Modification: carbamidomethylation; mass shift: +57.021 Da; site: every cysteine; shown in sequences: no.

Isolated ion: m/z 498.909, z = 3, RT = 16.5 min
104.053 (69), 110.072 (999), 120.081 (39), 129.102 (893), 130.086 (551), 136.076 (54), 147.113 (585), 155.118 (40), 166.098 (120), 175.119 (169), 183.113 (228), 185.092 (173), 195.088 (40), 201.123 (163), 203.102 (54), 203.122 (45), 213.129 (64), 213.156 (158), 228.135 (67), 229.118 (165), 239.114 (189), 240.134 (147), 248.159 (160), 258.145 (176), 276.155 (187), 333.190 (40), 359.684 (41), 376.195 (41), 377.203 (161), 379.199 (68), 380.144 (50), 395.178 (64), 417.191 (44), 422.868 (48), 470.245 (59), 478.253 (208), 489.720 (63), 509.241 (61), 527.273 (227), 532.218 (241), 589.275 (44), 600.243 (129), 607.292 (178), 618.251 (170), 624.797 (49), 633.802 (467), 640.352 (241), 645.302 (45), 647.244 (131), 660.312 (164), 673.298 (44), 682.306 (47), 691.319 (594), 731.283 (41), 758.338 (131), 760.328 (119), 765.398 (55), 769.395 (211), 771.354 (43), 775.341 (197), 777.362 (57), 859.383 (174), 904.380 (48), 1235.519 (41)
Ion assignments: 147.113 y1 +K, 276.155 y2 +E, 377.203 y3 +T, 478.253 y4 +T, 607.292 y5 +E, 633.802 y10++, 422.868 y10+++, 691.319 y11++ +D, 229.118 b2 +LD, 645.302 b5 +MRE, 760.328 b6 +D, 509.241 b8++ +KE, 129.102 y1-H2O, 130.086 y1-NH3, 258.145 y2-H2O, 359.684 y6-NH3++, 624.797 y10-H2O++, 682.306 y11-H2O++, 201.123 a2, 417.191 internal MRE, 532.218 internal DMRE, 104.053 immonium M
Candidates, best first:
- LDMREDKETTEK [99%]
Molecular formula: C60H103N17O25S | Explained intensity: 49% | Taxon: Dreissena polymorpha

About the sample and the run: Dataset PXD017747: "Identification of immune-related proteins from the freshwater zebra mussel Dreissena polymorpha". The specimen is from Dreissena polymorpha. Protein cleavage by trypsin. Source instrument: Q Exactive HF.